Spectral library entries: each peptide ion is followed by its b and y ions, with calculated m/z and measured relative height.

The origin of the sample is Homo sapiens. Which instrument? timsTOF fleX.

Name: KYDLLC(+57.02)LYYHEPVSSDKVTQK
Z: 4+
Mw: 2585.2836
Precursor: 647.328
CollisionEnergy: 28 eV
292.166:44 [b(2)]
403.224:37 [y(7) 2+]
407.193:91 [b(3)]
475.287:34 [y(4)]
520.277:90 [b(4)]
609.322:92 [y(11) 2+]
633.361:33 [b(5)]
685.334:52 [b(10) 2+]
759.383:82 [y(13) 2+]
793.391:72 [b(6)]
798.382:74 [b(12) 2+]
805.441:100 [y(7)]
840.915:55 [y(14) 2+]
847.916:80 [b(13) 2+]
897.457:93 [y(15) 2+]
906.475:43 [b(7)]
992.461:61 [b(16) 2+]
1217.637:46 [y(11)]

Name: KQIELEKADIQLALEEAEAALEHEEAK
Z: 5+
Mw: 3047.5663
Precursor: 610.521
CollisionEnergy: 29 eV
499.251:100 [y(9) 2+]
563.772:42 [y(10) 2+]
599.291:60 [y(11) 2+]
648.862:32 [b(11) 2+]
663.812:54 [y(12) 2+]
705.404:54 [b(12) 2+]
728.334:69 [y(13) 2+]
740.922:27 [b(13) 2+]
741.414:39 [b(6)]
742.337:28 [y(6)]
784.876:51 [y(14) 2+]
855.421:20 [y(7)]
926.458:36 [y(8)]
997.495:28 [y(9)]
997.508:23 [y(18) 2+]

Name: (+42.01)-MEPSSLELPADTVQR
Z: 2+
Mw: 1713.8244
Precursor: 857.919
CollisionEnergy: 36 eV
303.178:15 [y(2)]
400.154:3 [b(3)]
402.246:53 [y(3)]
487.186:15 [b(4)]
503.294:13 [y(4)]
574.218:14 [b(5)]
618.321:24 [y(5)]
687.302:16 [b(6)]
689.358:27 [y(6)]
786.410:100 [y(7)]
816.344:35 [b(7)]
899.495:67 [y(8)]
929.428:42 [b(8)]
1026.481:4 [b(9)]
1028.537:29 [y(9)]
1141.621:12 [y(10)]
1228.653:20 [y(11)]
1315.685:15 [y(12)]
1412.738:4 [y(13)]

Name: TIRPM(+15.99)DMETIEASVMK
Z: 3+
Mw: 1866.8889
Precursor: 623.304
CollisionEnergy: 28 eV
278.153:40 [y(2)]
495.723:70 [b(8) 2+]
504.258:44 [y(9) 2+]
535.291:16 [y(5)]
546.247:48 [b(9) 2+]
602.789:39 [b(10) 2+]
664.333:100 [y(6)]
730.355:56 [b(6)]
777.417:21 [y(7)]
795.879:42 [b(14) 2+]
827.386:26 [y(14) 2+]
861.396:42 [b(7)]
861.399:22 [b(15) 2+]
878.465:33 [y(8)]
883.928:39 [y(15) 2+]
990.438:31 [b(8)]
1091.486:12 [b(9)]

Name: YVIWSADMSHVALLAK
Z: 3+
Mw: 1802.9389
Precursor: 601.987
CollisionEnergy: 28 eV
263.139:25 [b(2)]
376.223:24 [b(3)]
444.318:25 [y(4)]
578.313:26 [y(11) 2+]
614.424:17 [y(6)]
621.829:77 [y(12) 2+]
649.334:21 [b(5)]
714.869:49 [y(13) 2+]
751.482:6 [y(7)]
771.411:100 [y(14) 2+]
820.945:35 [y(15) 2+]
838.515:14 [y(8)]
969.555:12 [y(9)]
1084.582:13 [y(10)]
1155.619:8 [y(11)]
1242.651:10 [y(12)]

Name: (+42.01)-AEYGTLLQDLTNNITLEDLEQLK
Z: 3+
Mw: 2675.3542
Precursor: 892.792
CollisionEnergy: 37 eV
243.098:24 [b(2)]
388.255:11 [y(3)]
406.161:31 [b(3)]
437.729:11 [y(7) 2+]
463.182:34 [b(4)]
494.271:41 [y(8) 2+]
517.298:70 [y(4)]
544.795:25 [y(9) 2+]
564.230:42 [b(5)]
601.337:39 [y(10) 2+]
630.382:5 [y(5)]
658.359:37 [y(11) 2+]
677.314:30 [b(6)]
715.380:51 [y(12) 2+]
745.409:100 [y(6)]
765.904:29 [y(13) 2+]
790.398:54 [b(7)]
822.446:31 [y(14) 2+]
874.452:66 [y(7)]
879.960:44 [y(15) 2+]
918.457:26 [b(8)]
943.989:49 [y(16) 2+]
987.536:38 [y(8)]
1000.531:73 [y(17) 2+]
1033.484:34 [b(9)]
1057.073:35 [y(18) 2+]
1088.583:71 [y(9)]
1107.597:21 [y(19) 2+]
1136.108:26 [y(20) 2+]
1146.568:27 [b(10)]
1201.667:18 [y(10)]
1217.639:19 [y(21) 2+]
1247.615:11 [b(11)]
1315.710:29 [y(11)]
1429.753:12 [y(12)]
1475.701:29 [b(13)]
1530.801:12 [y(13)]
1588.785:16 [b(14)]
1643.885:9 [y(14)]

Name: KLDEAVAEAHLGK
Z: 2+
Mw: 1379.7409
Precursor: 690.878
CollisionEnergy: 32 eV
454.277:20 [y(4)]
525.314:61 [y(5)]
557.293:75 [b(5)]
725.394:31 [y(7)]
824.462:31 [y(8)]
927.478:66 [b(9)]
1024.542:52 [y(10)]
1064.537:100 [b(10)]
1139.569:89 [y(11)]

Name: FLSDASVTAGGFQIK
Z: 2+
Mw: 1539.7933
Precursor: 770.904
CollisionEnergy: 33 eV
260.197:41 [y(2)]
261.160:22 [b(2)]
348.192:26 [b(3)]
388.255:46 [y(3)]
463.219:51 [b(4)]
534.256:30 [b(5)]
535.324:57 [y(4)]
592.345:36 [y(5)]
621.288:51 [b(6)]
649.367:57 [y(6)]
720.356:47 [b(7)]
720.404:63 [y(7)]
821.404:39 [b(8)]
821.452:100 [y(8)]
892.441:37 [b(9)]
920.520:44 [y(9)]
949.463:28 [b(10)]
1006.484:27 [b(11)]
1007.552:28 [y(10)]
1078.589:39 [y(11)]
1153.552:34 [b(12)]
1193.616:20 [y(12)]
1280.648:41 [y(13)]
1281.611:33 [b(13)]
1394.695:14 [b(14)]

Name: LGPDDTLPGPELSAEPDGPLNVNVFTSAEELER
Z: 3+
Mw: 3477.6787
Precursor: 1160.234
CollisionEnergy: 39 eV
546.288:65 [y(4)]
712.351:64 [b(7)]
754.373:71 [y(13) 2+]
833.400:67 [y(7)]
993.992:100 [y(18) 2+]
1081.516:38 [y(9)]
1094.032:47 [y(20) 2+]
1194.090:81 [y(22) 2+]
1384.175:38 [y(26) 2+]

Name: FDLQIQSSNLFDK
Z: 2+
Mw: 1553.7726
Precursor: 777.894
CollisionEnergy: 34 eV
262.140:28 [y(2)]
263.103:15 [b(2)]
376.187:17 [b(3)]
409.208:22 [y(3)]
504.245:64 [b(4)]
522.292:18 [y(4)]
617.329:100 [b(5)]
636.335:16 [y(5)]
723.367:19 [y(6)]
745.388:24 [b(6)]
810.399:85 [y(7)]
832.420:11 [b(7)]
919.452:12 [b(8)]
938.458:53 [y(8)]
1033.495:3 [b(9)]
1051.542:39 [y(9)]
1146.579:23 [b(10)]
1179.600:35 [y(10)]
1292.684:7 [y(11)]
1293.647:19 [b(11)]
1407.711:12 [y(12)]
1408.674:11 [b(12)]

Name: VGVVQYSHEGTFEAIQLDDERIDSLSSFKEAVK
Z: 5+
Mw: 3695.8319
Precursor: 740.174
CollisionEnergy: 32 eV
355.234:64 [b(4)]
483.293:8 [b(5)]
548.306:53 [y(10) 2+]
574.356:39 [y(5)]
646.356:17 [b(6)]
652.817:55 [b(12) 2+]
662.361:41 [y(12) 2+]
717.338:80 [b(13) 2+]
740.412:62 [y(13) 2+]
804.933:70 [y(14) 2+]
808.456:34 [y(7)]
862.447:46 [y(15) 2+]
873.428:60 [b(16) 2+]
895.488:42 [y(8)]
919.960:100 [y(16) 2+]
976.502:54 [y(17) 2+]
1040.531:44 [y(18) 2+]
1056.511:32 [b(10)]
1097.073:79 [y(19) 2+]
1157.559:13 [b(11)]
1210.631:8 [y(11)]